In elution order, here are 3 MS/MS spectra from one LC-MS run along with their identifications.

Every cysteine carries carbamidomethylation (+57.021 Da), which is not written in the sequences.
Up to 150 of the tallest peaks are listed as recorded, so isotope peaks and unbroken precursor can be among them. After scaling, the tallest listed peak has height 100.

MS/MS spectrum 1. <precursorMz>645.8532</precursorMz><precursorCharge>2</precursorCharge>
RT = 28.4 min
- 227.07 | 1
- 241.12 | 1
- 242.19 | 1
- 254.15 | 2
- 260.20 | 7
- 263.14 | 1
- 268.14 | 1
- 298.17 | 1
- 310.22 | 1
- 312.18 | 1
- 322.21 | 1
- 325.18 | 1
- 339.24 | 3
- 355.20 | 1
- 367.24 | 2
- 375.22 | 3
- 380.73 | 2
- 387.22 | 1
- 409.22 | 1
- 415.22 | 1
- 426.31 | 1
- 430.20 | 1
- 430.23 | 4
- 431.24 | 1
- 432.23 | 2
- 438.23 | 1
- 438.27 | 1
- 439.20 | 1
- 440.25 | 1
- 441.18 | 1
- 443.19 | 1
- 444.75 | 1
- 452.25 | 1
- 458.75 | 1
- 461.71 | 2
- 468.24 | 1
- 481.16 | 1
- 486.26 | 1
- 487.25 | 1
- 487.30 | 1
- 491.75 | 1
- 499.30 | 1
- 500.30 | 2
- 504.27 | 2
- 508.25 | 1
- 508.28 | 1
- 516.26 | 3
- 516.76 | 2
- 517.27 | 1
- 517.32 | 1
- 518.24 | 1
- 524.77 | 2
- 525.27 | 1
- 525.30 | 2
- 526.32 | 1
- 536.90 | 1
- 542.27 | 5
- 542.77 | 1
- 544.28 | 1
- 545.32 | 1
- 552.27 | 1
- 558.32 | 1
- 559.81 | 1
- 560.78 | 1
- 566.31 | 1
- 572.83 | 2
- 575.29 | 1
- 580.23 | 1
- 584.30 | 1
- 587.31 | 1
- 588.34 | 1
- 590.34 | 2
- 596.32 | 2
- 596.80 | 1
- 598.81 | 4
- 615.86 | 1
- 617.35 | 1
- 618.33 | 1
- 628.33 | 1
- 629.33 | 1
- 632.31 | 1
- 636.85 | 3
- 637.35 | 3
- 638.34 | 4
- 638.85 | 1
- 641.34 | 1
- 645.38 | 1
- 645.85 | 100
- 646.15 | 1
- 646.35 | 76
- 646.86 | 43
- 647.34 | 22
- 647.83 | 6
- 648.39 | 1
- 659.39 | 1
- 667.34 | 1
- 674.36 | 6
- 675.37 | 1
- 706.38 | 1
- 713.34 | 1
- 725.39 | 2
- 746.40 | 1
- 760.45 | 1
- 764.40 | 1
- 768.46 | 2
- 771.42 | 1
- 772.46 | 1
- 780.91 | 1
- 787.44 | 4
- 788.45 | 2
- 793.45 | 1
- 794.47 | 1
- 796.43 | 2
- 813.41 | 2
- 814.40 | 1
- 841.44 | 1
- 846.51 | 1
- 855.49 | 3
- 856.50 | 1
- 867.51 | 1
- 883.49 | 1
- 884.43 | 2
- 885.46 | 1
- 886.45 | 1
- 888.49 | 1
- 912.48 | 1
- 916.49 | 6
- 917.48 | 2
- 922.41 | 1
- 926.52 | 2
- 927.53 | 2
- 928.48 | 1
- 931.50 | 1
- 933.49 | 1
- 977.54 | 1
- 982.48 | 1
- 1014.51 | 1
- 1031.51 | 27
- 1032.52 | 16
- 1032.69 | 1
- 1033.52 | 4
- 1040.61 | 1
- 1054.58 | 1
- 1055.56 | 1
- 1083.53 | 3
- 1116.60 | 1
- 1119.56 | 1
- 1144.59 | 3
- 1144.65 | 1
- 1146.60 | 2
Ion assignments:
242.19 y2-H2O
260.20 y2
375.22 y3
415.22 b4-NH3
432.23 b4
458.75 b8++
486.26 y4-H2O
487.25 y4-NH3
504.27 y4
516.26 b9++
516.76 b9++ iso1
517.27 b9++ iso2
517.32 a5
545.32 b5
617.35 y5
636.85 precursor-H2O++
645.85 precursor++
646.35 precursor++ iso1
646.86 precursor++ iso2
674.36 b6
746.40 y6
787.44 b7
788.45 b7 iso1
916.49 b8
917.48 b8 iso1
1014.51 b9-NH3
1031.51 b9
1032.52 b9 iso1
1033.52 b9 iso2
1054.58 y9-H2O
1055.56 y9-NH3
1116.60 a10
1144.59 b10
Peptide: FAGRLEIEDLK
Est. probability: 0.99
Alternative assignments: -
Cleavages seen: 7 of 10

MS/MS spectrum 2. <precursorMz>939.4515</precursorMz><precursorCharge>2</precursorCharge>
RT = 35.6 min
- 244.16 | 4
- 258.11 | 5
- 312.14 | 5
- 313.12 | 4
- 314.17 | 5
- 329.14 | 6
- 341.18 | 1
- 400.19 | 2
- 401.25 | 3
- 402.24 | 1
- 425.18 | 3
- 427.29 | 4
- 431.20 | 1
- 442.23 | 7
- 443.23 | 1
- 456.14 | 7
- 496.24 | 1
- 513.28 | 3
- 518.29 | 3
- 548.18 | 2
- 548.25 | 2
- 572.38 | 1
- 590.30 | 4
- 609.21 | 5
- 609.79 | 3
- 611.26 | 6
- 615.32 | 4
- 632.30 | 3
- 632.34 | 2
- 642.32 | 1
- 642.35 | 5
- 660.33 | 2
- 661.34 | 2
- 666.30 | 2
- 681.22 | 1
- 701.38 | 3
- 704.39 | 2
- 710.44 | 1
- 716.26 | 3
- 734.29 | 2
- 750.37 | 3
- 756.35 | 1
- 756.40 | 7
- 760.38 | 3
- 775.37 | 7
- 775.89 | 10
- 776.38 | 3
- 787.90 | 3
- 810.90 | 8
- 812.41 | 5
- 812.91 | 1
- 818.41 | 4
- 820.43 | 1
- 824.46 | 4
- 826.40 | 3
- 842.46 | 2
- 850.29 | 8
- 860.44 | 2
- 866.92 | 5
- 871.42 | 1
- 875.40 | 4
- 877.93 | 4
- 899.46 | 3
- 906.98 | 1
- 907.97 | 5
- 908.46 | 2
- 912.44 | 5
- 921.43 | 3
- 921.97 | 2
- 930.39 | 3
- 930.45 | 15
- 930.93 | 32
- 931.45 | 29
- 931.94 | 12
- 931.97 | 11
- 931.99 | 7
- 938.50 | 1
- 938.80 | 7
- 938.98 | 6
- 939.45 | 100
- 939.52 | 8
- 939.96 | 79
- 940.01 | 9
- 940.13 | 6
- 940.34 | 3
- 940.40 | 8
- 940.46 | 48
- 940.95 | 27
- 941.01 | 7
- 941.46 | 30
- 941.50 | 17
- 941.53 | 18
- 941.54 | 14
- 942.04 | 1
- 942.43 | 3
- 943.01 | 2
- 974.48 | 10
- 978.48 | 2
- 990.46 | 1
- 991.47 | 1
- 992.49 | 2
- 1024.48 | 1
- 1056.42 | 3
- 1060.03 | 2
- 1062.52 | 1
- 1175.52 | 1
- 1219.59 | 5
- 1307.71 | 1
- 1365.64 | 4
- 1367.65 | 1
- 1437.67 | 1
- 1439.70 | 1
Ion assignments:
258.11 b2
314.17 int(EAL)
329.14 b3
442.23 b4
443.23 b4 iso1
496.24 b5-NH3
609.79 y10++
632.34 a6
642.32 b6-H2O
660.33 b6
775.37 b7
776.38 b7 iso1
810.90 y14++
818.41 y6
866.92 y15-NH3++
871.42 b8-NH3
930.45 precursor-H2O++
930.93 precursor-NH3++
939.45 precursor++
939.96 precursor++ iso1
990.46 y8
991.47 y8 iso1
1175.52 b11
1365.64 y11
Peptide: QEALAFDLGDDWNQKK
Est. probability: 0.99
Alternative assignments: -
Cleavages seen: 9 of 15

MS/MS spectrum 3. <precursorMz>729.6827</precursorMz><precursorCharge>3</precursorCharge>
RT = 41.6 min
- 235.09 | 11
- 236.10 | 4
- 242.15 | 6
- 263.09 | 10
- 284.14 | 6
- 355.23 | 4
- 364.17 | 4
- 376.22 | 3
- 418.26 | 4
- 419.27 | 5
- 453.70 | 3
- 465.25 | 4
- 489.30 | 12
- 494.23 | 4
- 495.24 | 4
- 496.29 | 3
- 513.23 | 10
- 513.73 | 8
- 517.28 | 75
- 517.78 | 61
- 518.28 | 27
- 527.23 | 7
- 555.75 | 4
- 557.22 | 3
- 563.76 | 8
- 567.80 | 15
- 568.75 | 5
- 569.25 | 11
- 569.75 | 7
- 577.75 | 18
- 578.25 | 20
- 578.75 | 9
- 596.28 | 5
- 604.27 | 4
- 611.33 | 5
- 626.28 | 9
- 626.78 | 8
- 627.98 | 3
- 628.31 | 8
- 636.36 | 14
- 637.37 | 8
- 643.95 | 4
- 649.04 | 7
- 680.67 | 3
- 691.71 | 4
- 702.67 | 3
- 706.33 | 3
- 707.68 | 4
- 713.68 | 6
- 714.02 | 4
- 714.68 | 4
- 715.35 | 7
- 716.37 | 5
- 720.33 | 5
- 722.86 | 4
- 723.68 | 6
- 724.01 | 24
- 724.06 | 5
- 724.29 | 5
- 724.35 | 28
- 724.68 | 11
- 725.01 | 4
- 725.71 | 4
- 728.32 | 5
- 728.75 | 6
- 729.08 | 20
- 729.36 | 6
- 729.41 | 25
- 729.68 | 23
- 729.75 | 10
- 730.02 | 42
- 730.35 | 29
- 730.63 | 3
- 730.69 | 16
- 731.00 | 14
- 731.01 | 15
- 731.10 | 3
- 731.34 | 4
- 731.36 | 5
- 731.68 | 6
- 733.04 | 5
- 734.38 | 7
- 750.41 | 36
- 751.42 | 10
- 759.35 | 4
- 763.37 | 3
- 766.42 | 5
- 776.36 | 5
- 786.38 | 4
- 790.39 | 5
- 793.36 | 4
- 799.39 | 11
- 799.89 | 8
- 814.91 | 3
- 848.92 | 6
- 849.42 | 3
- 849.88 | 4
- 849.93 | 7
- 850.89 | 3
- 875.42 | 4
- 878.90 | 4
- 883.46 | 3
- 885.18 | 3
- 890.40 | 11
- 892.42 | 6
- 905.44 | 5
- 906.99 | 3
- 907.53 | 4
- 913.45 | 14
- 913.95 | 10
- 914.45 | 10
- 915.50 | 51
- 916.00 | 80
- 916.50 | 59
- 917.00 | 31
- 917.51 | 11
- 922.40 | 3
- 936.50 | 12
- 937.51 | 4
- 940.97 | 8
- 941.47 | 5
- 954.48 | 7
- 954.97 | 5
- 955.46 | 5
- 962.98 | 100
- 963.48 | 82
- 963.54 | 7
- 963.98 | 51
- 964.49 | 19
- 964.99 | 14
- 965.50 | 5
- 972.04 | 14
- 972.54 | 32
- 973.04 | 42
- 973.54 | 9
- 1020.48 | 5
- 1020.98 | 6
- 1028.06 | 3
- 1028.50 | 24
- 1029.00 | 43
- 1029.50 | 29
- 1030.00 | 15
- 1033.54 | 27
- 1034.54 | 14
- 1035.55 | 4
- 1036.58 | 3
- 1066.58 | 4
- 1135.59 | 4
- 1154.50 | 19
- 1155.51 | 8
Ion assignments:
235.09 a2
236.10 a2 iso1
242.15 int(AGL)
284.14 int(PW)
364.17 b6++
418.26 y4
489.30 y5
517.28 y9++
517.78 y9++ iso1
518.28 y9++ iso2
527.23 b8++
567.80 y10++
568.75 b9-H2O++
577.75 b9++
578.25 b9++ iso1
578.75 b9++ iso2
626.28 b10++
626.78 b10++ iso1
636.36 y6
637.37 y6 iso1
723.68 precursor-H2O+++
724.01 precursor-NH3+++
724.35 precursor-NH3+++ iso1
724.68 precursor-NH3+++ iso2
725.01 precursor-NH3+++ iso3
729.68 precursor+++
730.02 precursor+++ iso1
730.35 precursor+++ iso2
730.69 precursor+++ iso3
750.41 y7
751.42 y7 iso1
790.39 y13-H2O++
799.39 y13++
799.89 y13++ iso1
848.92 y14++
849.42 y14++ iso1
849.88 b13++
849.93 y14++ iso2
890.40 b7
913.45 y15++
913.95 y15++ iso1
914.45 y15++ iso2
936.50 y8
962.98 y16++
963.48 y16++ iso1
963.98 y16++ iso2
964.49 y16++ iso3
1028.50 y17++
1029.00 y17++ iso1
1029.50 y17++ iso2
1030.00 y17++ iso3
1033.54 y9
1034.54 y9 iso1
1035.55 y9 iso2
1154.50 b9
1155.51 b9 iso1
Peptide: MMVEVHYYTPWNFAGLTK
Est. probability: 0.99
Alternative assignments: -
Cleavages seen: 14 of 17

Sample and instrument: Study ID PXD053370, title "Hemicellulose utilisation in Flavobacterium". The sample derives from Flavobacterium sp. F52. Experimental condition: strain: DSM2064 (UW101); material: whole cells; medium: minimal A medium with xyloglucan. Digested with trypsin. MS instrument: Orbitrap Fusion.